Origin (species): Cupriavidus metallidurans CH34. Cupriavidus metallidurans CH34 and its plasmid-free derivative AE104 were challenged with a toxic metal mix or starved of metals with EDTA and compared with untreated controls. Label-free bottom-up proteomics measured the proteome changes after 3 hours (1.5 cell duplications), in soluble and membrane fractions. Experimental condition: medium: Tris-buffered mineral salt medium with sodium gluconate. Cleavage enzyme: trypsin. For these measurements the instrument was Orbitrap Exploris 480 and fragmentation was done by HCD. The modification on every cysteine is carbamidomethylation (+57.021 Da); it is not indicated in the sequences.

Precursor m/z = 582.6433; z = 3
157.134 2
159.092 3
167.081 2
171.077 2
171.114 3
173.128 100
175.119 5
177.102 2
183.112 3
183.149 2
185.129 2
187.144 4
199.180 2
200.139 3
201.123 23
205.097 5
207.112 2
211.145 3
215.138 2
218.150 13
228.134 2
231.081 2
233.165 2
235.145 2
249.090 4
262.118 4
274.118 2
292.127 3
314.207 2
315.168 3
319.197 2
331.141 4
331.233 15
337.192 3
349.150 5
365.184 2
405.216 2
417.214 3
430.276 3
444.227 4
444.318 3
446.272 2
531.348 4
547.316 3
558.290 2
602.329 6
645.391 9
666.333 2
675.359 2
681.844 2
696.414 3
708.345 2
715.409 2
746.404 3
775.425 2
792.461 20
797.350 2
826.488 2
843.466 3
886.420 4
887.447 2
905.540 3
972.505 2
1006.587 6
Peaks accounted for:
218.150 y2
331.233 y3
444.318 y4
531.348 y5
645.391 y6
792.461 y7
905.540 y8
1006.587 y9
201.123 b2
405.216 b4
200.139 y2-H2O
314.207 y3-NH3
775.425 y7-NH3
183.112 b2-H2O
173.128 a2
157.134 int(LA-CO)
177.102 int(FG-CO)
185.129 int(LA)
187.144 int(TL-CO)
205.097 int(FG)
215.138 int(TL)
231.081 int(TM[Oxidation]-H2O)
249.090 int(TM[Oxidation])
262.118 int(FN)
274.118 int(FGS-H2O)
292.127 int(FGS)
315.168 int(NSI)
331.141 int(FNS-H2O)
349.150 int(FNS)
Possible sequences:
  SIFGSTM[Oxidation]TLFNSILAK	0.99
PTMs: oxidation on M7; Chemical formula: C79H128N18O24S; Calculated mass: 1744.9070 Da; Mass error: +0.6 ppm; Matched intensity: 74%; Bonds covered: 10 of 15; From protein: O-succinylhomoserine sulfhydrylase (metB, Q1LKJ0); Protein positions: 114-129; Taxon: Cupriavidus metallidurans; Precursor neutral mass: 1744.908 Da; Order not shown by the fragments: S1-I2, F3-G4, S5-M7, A15-K16